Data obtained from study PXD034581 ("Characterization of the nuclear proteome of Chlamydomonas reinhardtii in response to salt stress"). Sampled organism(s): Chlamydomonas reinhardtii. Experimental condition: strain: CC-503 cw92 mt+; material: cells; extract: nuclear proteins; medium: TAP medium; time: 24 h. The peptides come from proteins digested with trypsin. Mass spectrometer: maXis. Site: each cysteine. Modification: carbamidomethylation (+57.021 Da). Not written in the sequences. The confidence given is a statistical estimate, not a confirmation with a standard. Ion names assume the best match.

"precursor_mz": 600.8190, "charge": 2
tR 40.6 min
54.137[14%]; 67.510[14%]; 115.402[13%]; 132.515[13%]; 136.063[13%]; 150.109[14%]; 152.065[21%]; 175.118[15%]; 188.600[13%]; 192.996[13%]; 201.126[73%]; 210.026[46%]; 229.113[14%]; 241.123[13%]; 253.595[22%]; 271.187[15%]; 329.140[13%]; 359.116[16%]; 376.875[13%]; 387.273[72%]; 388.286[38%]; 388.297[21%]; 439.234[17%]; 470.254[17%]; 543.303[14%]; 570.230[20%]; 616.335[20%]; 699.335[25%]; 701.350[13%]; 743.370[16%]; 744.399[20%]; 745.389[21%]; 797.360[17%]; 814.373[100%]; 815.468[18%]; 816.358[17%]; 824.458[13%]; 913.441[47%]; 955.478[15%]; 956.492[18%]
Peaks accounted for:
175.118,y1
201.126,a2
387.273,y3
439.234,b4-NH3
543.303,y10^2
616.335,y6
699.335,b7
745.389,y7
814.373,b8
913.441,b9
955.478,y9-NH3
Sequences that fit:
- DLAREGGDVIR (firm, 99%)
Modifications: none | Calculated mass: 1199.6258 Da | Bond coverage: 7 of 10 | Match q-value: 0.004 | Source protein: Ribulose bisphosphate carboxylase large chain (rbcL, P00877) | Residues: 436-446 | Precursor neutral mass: 1199.623 Da | Order not fixed by the main ion series: L2-R4